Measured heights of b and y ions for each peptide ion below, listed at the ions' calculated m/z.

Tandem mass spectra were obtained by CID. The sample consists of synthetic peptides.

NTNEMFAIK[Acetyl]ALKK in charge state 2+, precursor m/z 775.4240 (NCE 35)
960.624 (rel. 100) [y8]
1091.665 (rel. 89) [y9]
667.879 (rel. 73) [y11(2+)]
813.556 (rel. 69) [y7]
629.434 (rel. 68) [y5]
459.329 (rel. 49) [y4]
742.519 (rel. 44) [y6]
718.403 (rel. 32) [y12(2+)]
1220.707 (rel. 28) [y10]
1334.750 (rel. 26) [y11]
1275.640 (rel. 19) [b11]
1162.556 (rel. 15) [b10]
737.292 (rel. 11) [b6]
610.857 (rel. 10) [y10(2+)]
702.371 (rel. 10) [b12(2+)]
275.208 (rel. 9) [y2]
590.224 (rel. 8) [b5]
388.292 (rel. 7) [y3]
808.329 (rel. 7) [b7]
921.413 (rel. 7) [b8]
1403.735 (rel. 5) [b12]
546.336 (rel. 4) [y9(2+)]
330.141 (rel. 2) [b3]
581.782 (rel. 2) [b10(2+)]
407.281 (rel. 1) [y7(2+)]
480.816 (rel. 1) [y8(2+)]

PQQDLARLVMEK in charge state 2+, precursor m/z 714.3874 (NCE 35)
1021.579 (rel. 100) [b9]
469.204 (rel. 80) [b4]
641.335 (rel. 70) [b11(2+)]
601.832 (rel. 57) [y10(2+)]
1152.619 (rel. 57) [b10]
511.293 (rel. 50) [b9(2+)]
1281.662 (rel. 50) [b11]
959.571 (rel. 47) [y8]
407.196 (rel. 43) [y3]
1202.656 (rel. 37) [y10]
576.813 (rel. 33) [b10(2+)]
461.759 (rel. 27) [b8(2+)]
582.288 (rel. 27) [b5]
665.861 (rel. 27) [y11(2+)]
846.487 (rel. 27) [y7]
809.426 (rel. 23) [b7]
1074.598 (rel. 23) [y9]
226.119 (rel. 20) [b2]
619.348 (rel. 20) [y5]
922.510 (rel. 20) [b8]
653.325 (rel. 17) [b6]
276.155 (rel. 13) [y2]
354.177 (rel. 13) [b3]
506.264 (rel. 13) [y4]
775.449 (rel. 10) [y6]
388.228 (rel. 7) [y6(2+)]
405.217 (rel. 7) [b7(2+)]
423.747 (rel. 7) [y7(2+)]
480.289 (rel. 7) [y8(2+)]
537.802 (rel. 7) [y9(2+)]

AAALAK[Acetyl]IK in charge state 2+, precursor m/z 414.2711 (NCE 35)
501.340 (rel. 100) [y4]
685.461 (rel. 91) [y6]
327.203 (rel. 41) [b4]
614.424 (rel. 40) [y5]
343.234 (rel. 36) [y6(2+)]
214.119 (rel. 30) [b3]
430.302 (rel. 30) [y3]
143.081 (rel. 26) [b2]
398.240 (rel. 22) [b5]
681.429 (rel. 20) [b7]
147.113 (rel. 8) [y1]
260.197 (rel. 8) [y2]
568.345 (rel. 8) [b6]
378.753 (rel. 6) [y7(2+)]
284.676 (rel. 4) [b6(2+)]
341.218 (rel. 3) [b7(2+)]
756.498 (rel. 2) [y7]